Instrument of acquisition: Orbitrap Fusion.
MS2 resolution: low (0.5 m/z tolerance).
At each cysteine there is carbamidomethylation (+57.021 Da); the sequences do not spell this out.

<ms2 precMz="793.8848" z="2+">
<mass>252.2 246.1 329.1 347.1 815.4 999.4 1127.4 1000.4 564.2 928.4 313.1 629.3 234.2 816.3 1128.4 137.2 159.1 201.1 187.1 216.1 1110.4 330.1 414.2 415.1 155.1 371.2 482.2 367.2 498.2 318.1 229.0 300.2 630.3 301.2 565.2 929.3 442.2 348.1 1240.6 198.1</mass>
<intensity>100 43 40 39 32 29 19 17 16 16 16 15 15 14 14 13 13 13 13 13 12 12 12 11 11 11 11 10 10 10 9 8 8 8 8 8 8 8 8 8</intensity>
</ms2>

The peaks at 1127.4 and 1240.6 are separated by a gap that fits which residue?
A difference of 113.2 is observed; it matches leucine or isoleucine (L/I), residue mass 113.1.

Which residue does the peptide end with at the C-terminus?
Lysine, written K.

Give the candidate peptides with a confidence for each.
MNTLQAIWMMDPK[Label:13C(6)15N(2)] [99%]

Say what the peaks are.
y1 155.1, y2 252.2, y3 367.2, y4 498.2, y5 629.3, y6 815.4, y7 928.4, y8 999.4, y9 1127.4, y9^2 564.2, y10 1240.6, b2 246.1, b3 347.1, y1-H2O 137.2, y2-H2O 234.2, y9-NH3 1110.4, b2-NH3 229.0, b3-H2O 329.1, b4-H2O 442.2, W immonium 159.1, y6 iso1 816.3, y7 iso1 929.3, y8 iso1 1000.4, y9 iso1 1128.4

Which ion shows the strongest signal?
Identity of m/z 252.2: y2 - the last 2 residues (PK), charge 1+.